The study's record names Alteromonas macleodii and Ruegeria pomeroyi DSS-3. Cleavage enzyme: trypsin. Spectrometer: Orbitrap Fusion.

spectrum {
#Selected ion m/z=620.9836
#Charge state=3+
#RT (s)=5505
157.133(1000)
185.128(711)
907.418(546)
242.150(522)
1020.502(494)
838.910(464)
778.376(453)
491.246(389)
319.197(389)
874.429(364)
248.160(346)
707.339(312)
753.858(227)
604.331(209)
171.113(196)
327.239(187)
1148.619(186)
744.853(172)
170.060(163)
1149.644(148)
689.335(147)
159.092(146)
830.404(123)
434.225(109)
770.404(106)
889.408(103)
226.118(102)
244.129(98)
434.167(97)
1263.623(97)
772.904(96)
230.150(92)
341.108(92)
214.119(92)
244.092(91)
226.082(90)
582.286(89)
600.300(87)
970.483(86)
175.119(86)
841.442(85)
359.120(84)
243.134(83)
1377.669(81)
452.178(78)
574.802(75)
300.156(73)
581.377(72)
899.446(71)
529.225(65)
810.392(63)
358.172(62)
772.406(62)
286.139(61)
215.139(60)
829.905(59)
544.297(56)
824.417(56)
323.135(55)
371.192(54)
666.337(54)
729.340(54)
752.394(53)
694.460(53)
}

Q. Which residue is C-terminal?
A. The residue is lysine (K).

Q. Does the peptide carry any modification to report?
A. The answer is no.

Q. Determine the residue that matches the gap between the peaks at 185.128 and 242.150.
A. Observed 57.022, residue mass 57.021, matched to glycine (G).

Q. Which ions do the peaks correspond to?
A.
- 248.160: y2
- 319.197: y3
- 434.225: y4
- 491.246: y5
- 604.331: y6
- 707.339: y7
- 778.376: y8
- 907.418: y9
- 1020.502: y10
- 574.802: y11^2
- 1263.623: y12
- 1377.669: y13
- 689.335: y13^2
- 753.858: y14^2
- 838.910: y16^2
- 874.429: y17^2
- 185.128: b2
- 242.150: b3
- 841.442: b8
- 230.150: y2-18
- 889.408: y9-18
- 744.853: y14-18^2
- 829.905: y16-18^2
- 830.404: y16-17^2
- 824.417: b8-17
- 157.133: a2
- 171.113: GI internal
- 215.139: IE-28 internal
- 226.082: EN-18 internal
- 243.134: IE internal
- 244.092: EN internal
- 244.129: DK internal
- 286.139: LGD internal
- 300.156: GIE internal
- 341.108: END-18 internal
- 358.172: NDK internal
- 359.120: END internal
- 371.192: AGIE internal

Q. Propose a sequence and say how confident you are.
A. LAGIENDKLEACLGDATK
Confidence: 99%
Other possibilities: none

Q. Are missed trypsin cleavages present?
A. 1 (after K8).

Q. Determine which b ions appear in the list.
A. b2, b3 and b8.